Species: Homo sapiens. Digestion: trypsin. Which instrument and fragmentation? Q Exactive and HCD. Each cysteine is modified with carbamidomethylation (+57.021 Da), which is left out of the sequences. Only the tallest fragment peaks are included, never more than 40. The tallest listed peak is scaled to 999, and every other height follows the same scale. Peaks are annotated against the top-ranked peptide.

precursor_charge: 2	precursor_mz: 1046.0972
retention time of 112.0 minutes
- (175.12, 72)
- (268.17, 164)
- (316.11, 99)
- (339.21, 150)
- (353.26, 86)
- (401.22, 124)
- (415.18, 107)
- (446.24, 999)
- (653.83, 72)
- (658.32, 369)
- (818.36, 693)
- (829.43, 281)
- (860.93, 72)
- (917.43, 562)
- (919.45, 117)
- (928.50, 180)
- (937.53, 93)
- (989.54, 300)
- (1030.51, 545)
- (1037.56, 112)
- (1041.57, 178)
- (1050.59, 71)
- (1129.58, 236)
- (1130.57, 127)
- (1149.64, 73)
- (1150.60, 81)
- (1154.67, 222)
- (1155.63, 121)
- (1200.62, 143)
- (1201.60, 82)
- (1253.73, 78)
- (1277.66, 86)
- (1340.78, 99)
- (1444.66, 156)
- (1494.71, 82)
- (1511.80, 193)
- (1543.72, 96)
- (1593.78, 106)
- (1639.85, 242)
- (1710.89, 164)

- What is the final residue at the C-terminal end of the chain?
  Arginine, R.

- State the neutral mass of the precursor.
  The expression (m/z − 1.00728) × 2 evaluates to 2090.180 Da.

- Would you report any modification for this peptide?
  No, there is none to report.

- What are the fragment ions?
  175.12 is y1 | 401.22 is y3 | 829.43 is y7 | 928.50 is y8 | 1041.57 is y9 | 1154.67 is y10 | 1253.73 is y11 | 1340.78 is y12 | 1511.80 is y14 | 1639.85 is y16 | 1710.89 is y17 | 989.54 is y20++ | 268.17 is b3 | 937.53 is b11 | 1050.59 is b12 | 1037.56 is p-NH3++ | 339.21 is int(PGLA)

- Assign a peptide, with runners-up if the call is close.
  * IPGLAGAGNSVLLVSNLNPER 99%